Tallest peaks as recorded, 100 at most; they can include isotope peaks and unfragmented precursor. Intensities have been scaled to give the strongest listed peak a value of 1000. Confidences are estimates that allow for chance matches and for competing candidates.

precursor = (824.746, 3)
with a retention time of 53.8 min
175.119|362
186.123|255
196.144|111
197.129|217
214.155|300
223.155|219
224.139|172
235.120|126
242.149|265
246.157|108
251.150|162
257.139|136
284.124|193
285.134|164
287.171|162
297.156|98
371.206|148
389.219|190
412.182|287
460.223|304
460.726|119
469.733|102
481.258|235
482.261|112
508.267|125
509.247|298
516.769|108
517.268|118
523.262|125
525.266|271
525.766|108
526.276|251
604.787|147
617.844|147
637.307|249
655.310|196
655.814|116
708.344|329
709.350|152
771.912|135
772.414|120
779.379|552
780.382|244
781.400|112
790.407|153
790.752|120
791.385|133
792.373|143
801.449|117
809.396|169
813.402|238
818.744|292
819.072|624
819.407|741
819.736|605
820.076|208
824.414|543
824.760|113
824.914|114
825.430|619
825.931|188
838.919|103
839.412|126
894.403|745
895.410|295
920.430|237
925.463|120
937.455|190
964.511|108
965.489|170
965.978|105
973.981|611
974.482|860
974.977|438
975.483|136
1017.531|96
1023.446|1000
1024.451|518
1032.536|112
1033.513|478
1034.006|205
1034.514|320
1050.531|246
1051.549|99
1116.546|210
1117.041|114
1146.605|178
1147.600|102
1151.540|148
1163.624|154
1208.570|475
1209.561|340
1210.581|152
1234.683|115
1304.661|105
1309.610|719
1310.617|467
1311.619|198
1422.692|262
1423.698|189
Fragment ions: 175.12 (y1 +R), 246.16 (y2 +A), 523.26 (y4 +NY), 637.31 (y5 +N), 708.34 (y6 +A), 779.38 (y7 +A), 894.40 (y8 +D), 1023.45 (y9 +E), 1151.54 (y10 +K), 1208.57 (y11 +G), 604.79 (y11++), 1309.61 (y12 +T), 655.31 (y12++), 1422.69 (y13 +I), 925.46 (y16++ +E(cam)QL), 973.98 (y17++ +P), 242.15 (b2 +QL), 389.22 (b3 +F), 809.40 (b6 +HPE(cam)), 937.46 (b7 +Q), 1050.53 (b8 +L), 1163.62 (b9 +I), 224.14 (b2-H2O), 371.21 (b3-H2O), 508.27 (b4-H2O), 509.25 (b4-NH3), 791.39 (b6-H2O), 792.37 (b6-NH3), 920.43 (b7-NH3), 460.22 (b7-H2O++), 1032.54 (b8-H2O), 1033.51 (b8-NH3), 516.77 (b8-H2O++), 517.27 (b8-NH3++), 1146.61 (b9-NH3), 1304.66 (b11-NH3), 781.40 (b13-NH3++), 838.92 (b14-NH3++), 214.16 (a2), 818.74 (precursor-H2O+++), 819.07 (precursor-NH3+++), 186.12 (int(GK)), 235.12 (int(HP)), 257.14 (int(FH-CO)), 284.12 (int(PE(cam))), 285.13 (int(FH)), 287.17 (int(TGK)), 412.18 (int(PE(cam)Q)), 525.27 (int(PE(cam)QL)), 460.73 (b7-H2O++ isotope), 655.81 (y12++ isotope), 709.35 (y6 isotope), 780.38 (y7 isotope), 819.41 (precursor-NH3+++ isotope), 819.74 (precursor-NH3+++ 2nd isotope), 820.08 (precursor-NH3+++ 3rd isotope), 895.41 (y8 isotope), 974.48 (y17++ isotope), 974.98 (y17++ 2nd isotope), 975.48 (y17++ 3rd isotope), 1024.45 (y9 isotope), 1034.51 (b8-NH3 isotope), 1147.60 (b9-NH3 isotope), 1310.62 (y12 isotope), 1311.62 (y12 2nd isotope), 1423.70 (y13 isotope)
Rank 1: QLFHPE(cam)QLITGKEDAANNYAR
Match confidence: very likely, 90%
Mods: carbamidomethylation on E6; Share of listed intensity explained: 76%; Measured neutral mass: 2471.216 Da

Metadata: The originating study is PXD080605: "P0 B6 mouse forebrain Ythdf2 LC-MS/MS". The sample was sourced from Mus musculus. Experimental condition: strain: C57BL/6; material: forebrain; time: postnatal day 0; genotype: Mettl14 conditional knockout (Nestin-Cre); treatment: Ythdf2 antibody pull-down; extract: co-immunoprecipitation, in-gel digest. Proteins were cut into peptides with trypsin. Fragmentation was carried out by HCD, with Q Exactive Plus as the instrument.